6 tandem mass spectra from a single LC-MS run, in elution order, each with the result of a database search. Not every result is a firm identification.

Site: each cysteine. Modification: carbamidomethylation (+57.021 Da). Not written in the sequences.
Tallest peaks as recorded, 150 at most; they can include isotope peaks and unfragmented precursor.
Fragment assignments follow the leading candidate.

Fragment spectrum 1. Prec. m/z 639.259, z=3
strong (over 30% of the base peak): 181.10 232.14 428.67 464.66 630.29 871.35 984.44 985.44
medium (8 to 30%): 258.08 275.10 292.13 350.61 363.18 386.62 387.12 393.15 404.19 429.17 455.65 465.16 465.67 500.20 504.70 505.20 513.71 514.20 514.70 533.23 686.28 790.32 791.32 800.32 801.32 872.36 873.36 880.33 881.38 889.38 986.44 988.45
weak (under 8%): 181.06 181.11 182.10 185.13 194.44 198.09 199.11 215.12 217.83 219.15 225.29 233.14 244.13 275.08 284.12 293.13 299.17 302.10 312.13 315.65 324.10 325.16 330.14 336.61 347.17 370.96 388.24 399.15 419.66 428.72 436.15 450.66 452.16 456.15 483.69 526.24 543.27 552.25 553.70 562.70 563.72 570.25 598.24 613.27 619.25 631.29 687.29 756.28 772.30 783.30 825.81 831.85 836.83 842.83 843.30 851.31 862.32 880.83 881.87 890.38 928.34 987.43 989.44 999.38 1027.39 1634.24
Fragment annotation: 215.12 = y2-NH3; 232.14 = y2; 233.14 = y2 M+1; 244.13 = b3; 284.12 = PEG internal; 302.10 = EGD internal; 315.65 = y6^2; 330.14 = y3-NH3; 347.17 = y3; 399.15 = PEGD internal; 404.19 = y4; 533.23 = y5; 562.70 = y10-NH3^2; 613.27 = y6-NH3; 619.25 = y11-NH3^2; 630.29 = y6; 631.29 = y6 M+1; 756.28 = y13-NH3^2; 772.30 = y7-H2O; 790.32 = y7; 791.32 = y7 M+1; 836.83 = y15^2; 880.33 = y16^2; 880.83 = y16^2 M+1; 889.38 = y8; 890.38 = y8 M+1; 988.45 = y9; 1027.39 = b10
Rank 1: GVSGSCNIDVVCPEGDGR plus a calcium ion in place of two protons (+37.947 Da), site not determined 0.90

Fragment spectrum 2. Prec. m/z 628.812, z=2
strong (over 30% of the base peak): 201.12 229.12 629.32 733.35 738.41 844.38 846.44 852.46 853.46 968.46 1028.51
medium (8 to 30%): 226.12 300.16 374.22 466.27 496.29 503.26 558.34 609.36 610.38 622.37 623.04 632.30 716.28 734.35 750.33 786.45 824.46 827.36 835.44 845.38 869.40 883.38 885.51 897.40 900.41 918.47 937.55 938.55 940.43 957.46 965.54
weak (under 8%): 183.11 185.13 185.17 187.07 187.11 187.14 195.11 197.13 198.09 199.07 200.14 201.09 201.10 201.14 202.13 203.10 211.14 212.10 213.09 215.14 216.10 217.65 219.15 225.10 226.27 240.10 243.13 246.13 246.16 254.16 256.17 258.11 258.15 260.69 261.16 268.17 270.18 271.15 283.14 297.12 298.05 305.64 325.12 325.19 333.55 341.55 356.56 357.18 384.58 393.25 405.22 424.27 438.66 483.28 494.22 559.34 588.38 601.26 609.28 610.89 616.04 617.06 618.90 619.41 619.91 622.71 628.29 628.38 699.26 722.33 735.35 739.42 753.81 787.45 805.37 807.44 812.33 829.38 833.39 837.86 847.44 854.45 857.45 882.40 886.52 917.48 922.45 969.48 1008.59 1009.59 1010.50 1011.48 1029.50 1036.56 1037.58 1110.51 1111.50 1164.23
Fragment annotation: 201.12 = a2; 202.13 = a2 M+1; 229.12 = b2; 261.16 = y2; 300.16 = b3; 722.33 = a7; 750.33 = b7; 827.36 = y7-NH3; 844.38 = y7; 845.38 = y7 M+1; 869.40 = a8; 897.40 = b8; 957.46 = y8; 1010.50 = y9-H2O; 1011.48 = y9-NH3; 1028.51 = y9; 1029.50 = y9 M+1; 1110.51 = b10
Rank 1: DIALGEEFVNK with a sodium ion in place of a proton (+21.982 Da); the site is not settled 0.90

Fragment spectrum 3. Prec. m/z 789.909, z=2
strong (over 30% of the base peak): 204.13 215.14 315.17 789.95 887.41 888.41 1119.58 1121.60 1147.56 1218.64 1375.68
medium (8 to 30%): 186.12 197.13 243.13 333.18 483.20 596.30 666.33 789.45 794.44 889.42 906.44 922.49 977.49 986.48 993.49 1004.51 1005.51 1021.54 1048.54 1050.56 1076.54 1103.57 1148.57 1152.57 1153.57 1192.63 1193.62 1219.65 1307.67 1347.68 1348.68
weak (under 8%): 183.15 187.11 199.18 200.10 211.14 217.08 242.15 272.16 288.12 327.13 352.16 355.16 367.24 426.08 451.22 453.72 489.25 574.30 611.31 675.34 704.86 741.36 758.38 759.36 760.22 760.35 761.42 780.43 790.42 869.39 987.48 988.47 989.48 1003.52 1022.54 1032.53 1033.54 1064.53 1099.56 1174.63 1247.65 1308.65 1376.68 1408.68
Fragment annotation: no ion series assigned
Rank 1: no confident match

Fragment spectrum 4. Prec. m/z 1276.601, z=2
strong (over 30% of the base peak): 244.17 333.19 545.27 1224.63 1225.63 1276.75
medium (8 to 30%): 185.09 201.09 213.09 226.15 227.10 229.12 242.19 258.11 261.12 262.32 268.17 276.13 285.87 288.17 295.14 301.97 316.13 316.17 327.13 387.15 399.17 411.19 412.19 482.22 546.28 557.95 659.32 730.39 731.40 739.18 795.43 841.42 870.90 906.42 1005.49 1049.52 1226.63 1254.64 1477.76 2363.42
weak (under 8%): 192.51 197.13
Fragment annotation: 201.09 = b2; 316.17 = y2-NH3; 333.19 = y2; 399.17 = PDW internal; 411.19 = b4-H2O; 482.22 = b5-H2O; 545.27 = y4; 546.28 = y4 M+1; 730.39 = y6; 841.42 = y7-NH3
Rank 1: EAIDAGTTWWEGDLFQGKPDWK picked at isotope +2 0.60

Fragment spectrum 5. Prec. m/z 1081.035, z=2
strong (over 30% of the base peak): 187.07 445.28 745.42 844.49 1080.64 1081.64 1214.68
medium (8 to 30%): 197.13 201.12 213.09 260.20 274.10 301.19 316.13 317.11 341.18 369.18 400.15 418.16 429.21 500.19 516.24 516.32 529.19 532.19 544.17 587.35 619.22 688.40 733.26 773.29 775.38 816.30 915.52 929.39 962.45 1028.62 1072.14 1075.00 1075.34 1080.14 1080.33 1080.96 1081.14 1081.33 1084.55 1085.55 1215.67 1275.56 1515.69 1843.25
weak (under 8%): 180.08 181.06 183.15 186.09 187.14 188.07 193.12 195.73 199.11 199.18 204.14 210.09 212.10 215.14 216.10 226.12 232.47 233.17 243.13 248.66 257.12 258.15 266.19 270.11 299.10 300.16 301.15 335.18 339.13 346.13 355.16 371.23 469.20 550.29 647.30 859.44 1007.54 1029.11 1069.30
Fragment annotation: 186.09 = GQ internal; 187.07 = GE internal; 187.14 = TI-CO internal; 188.07 = GE internal M+1; 197.13 = TI-H2O internal; 215.14 = TI internal; 257.12 = AGQ internal; 258.15 = VGT internal; 260.20 = y2; 299.10 = b3-H2O; 300.16 = IAD internal; 317.11 = b3; 346.13 = TED internal; 371.23 = y3-NH3; 400.15 = b4-H2O; 418.16 = b4; 445.28 = y4; 516.32 = y5; 529.19 = b5-H2O; 587.35 = y6; 688.40 = y7; 733.26 = b7; 745.42 = y8; 816.30 = b8-H2O; 844.49 = y9; 915.52 = y10; 929.39 = b9-H2O; 1028.62 = y11; 1214.68 = y13
Rank 1: (+43.01)-SGETEDATIADLAVGTAAGQIK 0.85
Molecular formula: C89H149N25O37
Explained intensity: 39%

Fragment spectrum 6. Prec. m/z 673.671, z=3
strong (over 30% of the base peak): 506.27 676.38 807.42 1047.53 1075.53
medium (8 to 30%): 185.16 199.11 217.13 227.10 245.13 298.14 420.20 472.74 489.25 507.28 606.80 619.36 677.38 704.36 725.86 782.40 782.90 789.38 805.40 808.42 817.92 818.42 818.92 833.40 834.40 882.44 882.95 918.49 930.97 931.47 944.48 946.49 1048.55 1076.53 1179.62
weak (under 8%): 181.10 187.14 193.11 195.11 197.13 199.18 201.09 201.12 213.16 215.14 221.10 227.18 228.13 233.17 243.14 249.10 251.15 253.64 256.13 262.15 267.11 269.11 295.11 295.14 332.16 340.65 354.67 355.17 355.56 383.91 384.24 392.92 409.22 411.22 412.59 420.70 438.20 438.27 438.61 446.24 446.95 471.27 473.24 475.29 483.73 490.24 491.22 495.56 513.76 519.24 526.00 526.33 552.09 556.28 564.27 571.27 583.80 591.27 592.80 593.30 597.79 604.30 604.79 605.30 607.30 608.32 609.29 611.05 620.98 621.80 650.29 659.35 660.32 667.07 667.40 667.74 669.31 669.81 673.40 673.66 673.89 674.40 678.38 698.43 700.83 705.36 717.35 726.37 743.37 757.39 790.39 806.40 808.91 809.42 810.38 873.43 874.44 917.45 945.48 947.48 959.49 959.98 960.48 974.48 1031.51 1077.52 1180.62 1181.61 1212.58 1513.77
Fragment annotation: 199.11 = PE-CO internal; 199.18 = IL-CO internal; 201.09 = EA internal; 215.14 = LE-CO internal; 227.10 = PE internal; 227.18 = IL internal; 228.13 = a3; 243.14 = LE internal; 245.13 = y2-NH3; 249.10 = EH-H2O internal; 253.64 = y4^2; 256.13 = b3; 262.15 = y2; 267.11 = EH internal; 269.11 = HM internal; 298.14 = PEA internal; 332.16 = PFS internal; 409.22 = y3; 438.20 = b5-H2O; 472.74 = y8^2; 473.24 = y8^2 M+1; 489.25 = y4-NH3; 506.27 = y4; 507.28 = y4 M+1; 597.79 = b11-H2O^2; 606.80 = b11^2; 607.30 = b11^2 M+1; 619.36 = y5; 620.98 = y16^3; 659.35 = y6-NH3; 660.32 = y11-H2O^2; 669.31 = y11^2; 669.81 = y11^2 M+1; 676.38 = y6; 677.38 = y6 M+1; 678.38 = y6 M+2; 700.83 = b13^2; 717.35 = y12-NH3^2; 725.86 = y12^2; 782.40 = y13^2; 782.90 = y13^2 M+1; 790.39 = y7-NH3; 805.40 = a8; 806.40 = a8 M+1; 807.42 = y7; 808.42 = y7 M+1; 809.42 = y7 M+2; 817.92 = y14^2; 818.42 = y14^2 M+1; 818.92 = y14^2 M+2; 833.40 = b8; 834.40 = b8 M+1; 882.44 = y15^2; 882.95 = y15^2 M+1; 918.49 = a9; 930.97 = y16^2; 931.47 = y16^2 M+1; 944.48 = y8; 945.48 = y8 M+1; 946.49 = b9; 959.49 = y17^2; 959.98 = y17^2 M+1; 1047.53 = a10; 1075.53 = b10; 1076.53 = b10 M+1; 1212.58 = b11
Rank 1: TGPEAILELEHMGLPFSR and a sodium ion in place of a proton (+21.982 Da), position not fixed by the fragments 0.90

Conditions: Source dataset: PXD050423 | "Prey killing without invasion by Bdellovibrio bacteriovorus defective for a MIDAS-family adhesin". Proteomics of empty E. coli prey bdelloplasts left after predation by a Bdellovibrio bacteriovorus mutant lacking the MIDAS adhesin gene bd0875. The aim was to show that predator proteins secreted during failed invasion remain in the dead prey. A single enriched sample was analysed. The sample: organism: Escherichia coli prey with Bdellovibrio bacteriovorus predator; strain: B. bacteriovorus HD100 Δbd0875 on E. coli S17-1; material: empty bdelloplasts enriched by Percoll gradient; genotype: predator deletion of bd0875 (MIDAS adhesin). Protease used: trypsin. Fragmentation was carried out by HCD, with Q Exactive as the instrument.